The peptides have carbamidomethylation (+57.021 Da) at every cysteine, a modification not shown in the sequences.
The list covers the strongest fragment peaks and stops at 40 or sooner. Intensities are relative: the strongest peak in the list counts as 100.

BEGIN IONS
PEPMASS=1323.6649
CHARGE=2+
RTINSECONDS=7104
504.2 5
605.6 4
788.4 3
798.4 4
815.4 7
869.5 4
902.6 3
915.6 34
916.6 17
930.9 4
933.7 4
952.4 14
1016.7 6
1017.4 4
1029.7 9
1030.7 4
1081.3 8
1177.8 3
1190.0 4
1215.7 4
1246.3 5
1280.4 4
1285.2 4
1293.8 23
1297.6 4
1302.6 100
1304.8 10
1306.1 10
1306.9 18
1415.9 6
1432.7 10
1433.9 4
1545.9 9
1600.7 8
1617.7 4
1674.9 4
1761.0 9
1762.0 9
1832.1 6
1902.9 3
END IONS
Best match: [+43.0058]-LLSEEEAASQIQQFNPGRTPYPK, 0.75
Measured neutral mass: 2645.315 Da
Identified fragments: 605.6 is y5; 815.4 is b7; 869.5 is b8-NH3; 915.6 is y8; 952.4 is y17++; 1016.7 is y18++; 1029.7 is y9; 1030.7 is y9 isotope; 1081.3 is y19++; 1304.8 is y11; 1415.9 is y12-NH3; 1432.7 is y12; 1433.9 is y12 isotope; 1545.9 is y13; 1600.7 is b14-NH3; 1761.0 is y15; 1762.0 is y15 isotope; 1832.1 is y16

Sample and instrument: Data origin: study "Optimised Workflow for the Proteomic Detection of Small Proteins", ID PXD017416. The analysed material came from Bacillus subtilis subsp. subtilis str. 168. Sample details: strain: 168 trp+; material: cells; extract: Lys-C digest; method: LTQ Orbitrap Elite, CID. Fragmentation = CID. Low-resolution MS/MS; allow 0.5 m/z on fragment masses.